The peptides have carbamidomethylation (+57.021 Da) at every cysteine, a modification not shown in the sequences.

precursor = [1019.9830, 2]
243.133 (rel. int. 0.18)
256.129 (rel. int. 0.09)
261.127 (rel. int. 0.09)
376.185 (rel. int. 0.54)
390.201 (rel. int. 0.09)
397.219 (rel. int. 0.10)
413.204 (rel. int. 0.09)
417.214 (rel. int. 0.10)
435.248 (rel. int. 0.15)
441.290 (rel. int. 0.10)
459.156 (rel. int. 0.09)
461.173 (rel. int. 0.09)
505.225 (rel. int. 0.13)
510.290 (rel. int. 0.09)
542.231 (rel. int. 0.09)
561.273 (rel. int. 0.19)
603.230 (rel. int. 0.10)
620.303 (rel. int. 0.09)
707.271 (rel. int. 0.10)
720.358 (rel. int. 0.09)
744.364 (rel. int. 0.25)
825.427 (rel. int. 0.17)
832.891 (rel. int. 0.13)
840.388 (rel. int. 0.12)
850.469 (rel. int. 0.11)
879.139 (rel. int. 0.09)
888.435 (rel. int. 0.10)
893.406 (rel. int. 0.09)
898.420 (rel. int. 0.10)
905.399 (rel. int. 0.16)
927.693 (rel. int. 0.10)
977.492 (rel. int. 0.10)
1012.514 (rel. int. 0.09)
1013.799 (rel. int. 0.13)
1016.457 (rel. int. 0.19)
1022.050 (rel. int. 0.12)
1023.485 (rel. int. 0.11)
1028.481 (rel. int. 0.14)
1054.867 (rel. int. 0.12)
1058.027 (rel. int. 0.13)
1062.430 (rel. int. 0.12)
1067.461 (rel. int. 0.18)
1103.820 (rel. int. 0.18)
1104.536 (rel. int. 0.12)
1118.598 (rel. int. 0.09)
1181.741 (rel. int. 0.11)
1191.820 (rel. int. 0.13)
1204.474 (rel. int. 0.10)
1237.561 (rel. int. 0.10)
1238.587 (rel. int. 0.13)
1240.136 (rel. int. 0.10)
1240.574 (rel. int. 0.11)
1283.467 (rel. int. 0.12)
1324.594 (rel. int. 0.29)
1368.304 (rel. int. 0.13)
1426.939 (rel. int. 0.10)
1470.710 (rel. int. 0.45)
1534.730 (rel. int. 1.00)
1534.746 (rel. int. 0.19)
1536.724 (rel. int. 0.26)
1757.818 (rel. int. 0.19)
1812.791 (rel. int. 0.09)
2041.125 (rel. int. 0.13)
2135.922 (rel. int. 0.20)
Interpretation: DFLEPLSGLYSCM(+15.99)LSYK (good, 90%)
Modifications: oxidation on M13; Theoretical neutral mass: 2037.9428 Da; Matched intensity: 26%; Organism: Mus musculus; Observed mass: 2037.951 Da; Residues the ladder does not order: D1-L3, P5-L6, G8-L9, Y10-M13, L14-K17
Interpreted peaks: 376.185 [b3]; 390.201 [int(FLE)]; 505.225 [b4]; 510.290 [y4]; 840.388 [y7-64]; 1067.461 [y8]; 1237.561 [y10]; 1324.594 [y11]; 1534.730 [y13]

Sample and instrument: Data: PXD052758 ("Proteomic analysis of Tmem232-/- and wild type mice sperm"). Material from Mus musculus was analysed. Conditions of this sample: material: sperm from caudal epididymis; time: 8 weeks old; multiplexed genotypes: Tmem232 knockout and wild type. Peptides were generated by digestion with trypsin. Spectrometer: timsTOF Pro. These are deconvoluted peaks, so an ion of higher charge, the precursor included, can appear at its 1+ m/z.